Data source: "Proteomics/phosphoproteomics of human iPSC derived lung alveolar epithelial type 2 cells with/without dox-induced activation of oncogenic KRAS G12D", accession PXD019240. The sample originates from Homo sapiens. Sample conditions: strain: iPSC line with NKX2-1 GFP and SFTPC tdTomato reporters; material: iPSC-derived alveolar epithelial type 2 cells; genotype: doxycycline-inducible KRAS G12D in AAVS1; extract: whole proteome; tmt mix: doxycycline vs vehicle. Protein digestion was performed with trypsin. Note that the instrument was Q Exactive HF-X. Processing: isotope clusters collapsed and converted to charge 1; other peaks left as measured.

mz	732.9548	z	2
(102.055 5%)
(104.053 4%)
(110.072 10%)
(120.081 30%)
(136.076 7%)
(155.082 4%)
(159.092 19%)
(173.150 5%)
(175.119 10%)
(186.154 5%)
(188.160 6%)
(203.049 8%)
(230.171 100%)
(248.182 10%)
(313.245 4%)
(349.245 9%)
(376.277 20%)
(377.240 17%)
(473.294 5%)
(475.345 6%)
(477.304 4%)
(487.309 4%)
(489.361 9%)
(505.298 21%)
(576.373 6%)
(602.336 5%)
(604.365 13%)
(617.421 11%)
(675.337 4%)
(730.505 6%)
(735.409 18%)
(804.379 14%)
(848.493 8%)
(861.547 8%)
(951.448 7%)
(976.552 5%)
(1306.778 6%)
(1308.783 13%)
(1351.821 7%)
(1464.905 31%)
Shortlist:
1. [TMT6plex]-FQVMIQK[TMT6plex]L (prob. 99%)
Modifications: a TMT 6/10/11-plex tag on the N-terminus and a TMT 6/10/11-plex tag on K7
Cleavages seen: 6 of 7
Organism: Homo sapiens
Observed mass: 1463.895 Da
Peak annotations:
| m/z | ion |
|---|---|
| 104.053 | imm M |
| 120.081 | imm F |
| 230.171 | whole tag |
| 349.245 | a1 |
| 377.240 | b1 |
| 477.304 | a2 |
| 489.361 | y2 |
| 505.298 | b2 |
| 576.373 | a3 |
| 604.365 | b3 |
| 617.421 | y3 |
| 730.505 | y4 |
| 735.409 | b4 |
| 848.493 | b5 |
| 861.547 | y5 |
| 976.552 | b6 |
| 1464.905 | precursor |